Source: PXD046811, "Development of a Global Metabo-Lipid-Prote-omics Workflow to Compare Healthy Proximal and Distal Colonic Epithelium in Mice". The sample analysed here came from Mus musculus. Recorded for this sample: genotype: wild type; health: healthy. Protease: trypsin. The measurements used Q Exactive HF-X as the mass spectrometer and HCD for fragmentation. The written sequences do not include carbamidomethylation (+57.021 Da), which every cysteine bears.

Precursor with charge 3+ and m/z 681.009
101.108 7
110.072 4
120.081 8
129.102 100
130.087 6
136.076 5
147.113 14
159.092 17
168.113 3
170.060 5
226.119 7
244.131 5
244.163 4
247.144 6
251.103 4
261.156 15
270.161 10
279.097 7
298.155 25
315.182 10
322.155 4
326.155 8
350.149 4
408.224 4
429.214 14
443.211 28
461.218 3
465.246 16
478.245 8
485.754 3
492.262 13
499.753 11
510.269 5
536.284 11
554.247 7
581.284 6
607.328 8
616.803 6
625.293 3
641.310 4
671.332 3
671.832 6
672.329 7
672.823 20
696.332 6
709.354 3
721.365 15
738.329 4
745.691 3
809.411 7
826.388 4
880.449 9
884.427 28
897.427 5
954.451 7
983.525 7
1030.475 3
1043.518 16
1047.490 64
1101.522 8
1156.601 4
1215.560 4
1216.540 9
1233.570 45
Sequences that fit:
1. RHEMPPHIYAIADTAYR, probability 0.99
PTMs: none
Explained intensity: 19%
Cleavages seen: 9 of 16
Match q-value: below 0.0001
Protein match: Myosin-11 (Myh11, O08638)
Taxon: Mus musculus
Residues the ladder does not order: R1-M4, P6-H7, T14-R17
Peak assignments:
443.211 → b7²⁺
1043.518 → y9
492.262 → y4-H2O
499.753 → b8²⁺
880.449 → y8
326.155 → b5²⁺
554.247 → b4
809.411 → y7
616.803 → b10²⁺
581.284 → b9²⁺
696.332 → y6
136.076 → imm Y
510.269 → y4
110.072 → imm H
1156.601 → y10
625.293 → y5
Likely interfering peptide: KWYYNAAGFNK [z=2] - y1 147.113, y2 261.156, b2 315.182, y3 408.224, y4 465.246, b3 478.245, y5 536.284, b4 641.310, y7 721.365, b6 826.388, y8 884.427, b7 897.427, b8 954.451, y9 1047.490, b9 1101.522, b10 1215.560, y10 1233.570